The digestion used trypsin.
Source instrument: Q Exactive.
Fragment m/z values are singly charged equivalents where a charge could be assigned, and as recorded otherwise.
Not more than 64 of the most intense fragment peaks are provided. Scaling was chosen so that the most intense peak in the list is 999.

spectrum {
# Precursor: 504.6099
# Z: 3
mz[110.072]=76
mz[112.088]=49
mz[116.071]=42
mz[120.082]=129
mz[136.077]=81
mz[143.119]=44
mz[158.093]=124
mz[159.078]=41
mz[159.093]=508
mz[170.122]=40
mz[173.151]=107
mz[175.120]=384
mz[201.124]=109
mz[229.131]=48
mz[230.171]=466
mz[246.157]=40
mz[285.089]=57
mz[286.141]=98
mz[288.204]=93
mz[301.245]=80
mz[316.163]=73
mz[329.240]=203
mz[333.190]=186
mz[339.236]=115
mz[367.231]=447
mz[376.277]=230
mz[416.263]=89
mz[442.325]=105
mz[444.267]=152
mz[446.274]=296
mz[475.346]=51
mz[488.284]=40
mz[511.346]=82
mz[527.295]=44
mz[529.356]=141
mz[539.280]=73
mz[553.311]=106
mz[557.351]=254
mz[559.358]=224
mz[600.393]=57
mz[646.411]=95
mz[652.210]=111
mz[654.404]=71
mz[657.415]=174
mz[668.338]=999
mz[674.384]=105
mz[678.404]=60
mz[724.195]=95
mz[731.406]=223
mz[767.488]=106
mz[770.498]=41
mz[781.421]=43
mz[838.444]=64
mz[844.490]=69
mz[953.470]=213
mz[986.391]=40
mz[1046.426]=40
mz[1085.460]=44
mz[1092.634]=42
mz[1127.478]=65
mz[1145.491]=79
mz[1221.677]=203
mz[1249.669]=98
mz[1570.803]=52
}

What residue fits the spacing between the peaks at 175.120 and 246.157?
The gap amounts to 71.037; the matching residue is alanine (A) at residue mass 71.037.

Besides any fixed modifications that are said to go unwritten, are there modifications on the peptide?
Yes. To be listed: a TMT 6/10/11-plex tag on the N-terminus.

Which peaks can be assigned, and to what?
175.120 = y1 +R, 246.157 = y2 +A, 333.190 = y3 +S, 446.274 = y4 +I, 559.358 = y5 +I, 674.384 = y6 +D, 731.406 = y7 +G, 844.490 = y8 +L, 367.231 = b1 +(tmt)-H, 553.311 = b2 +W, 668.338 = b3 +D, 781.421 = b4 +L, 838.444 = b5 +G, 953.470 = b6 +D, 158.093 = y1-NH3, 229.131 = y2-NH3, 316.163 = y3-NH3, 339.236 = a1, 159.078 = int(SA), 201.124 = int(IS), 286.141 = int(DLG), 110.072 = imm(H), 112.088 = imm(R-NH3), 159.093 = imm(W), 230.171 = tag ion

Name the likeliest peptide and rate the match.
- (tmt)-HWDLGDIISAR	99%

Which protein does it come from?
Lysine--tRNA ligase (lysS, Q0KCG3), residues 120 to 130.

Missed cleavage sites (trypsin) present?
No site was missed.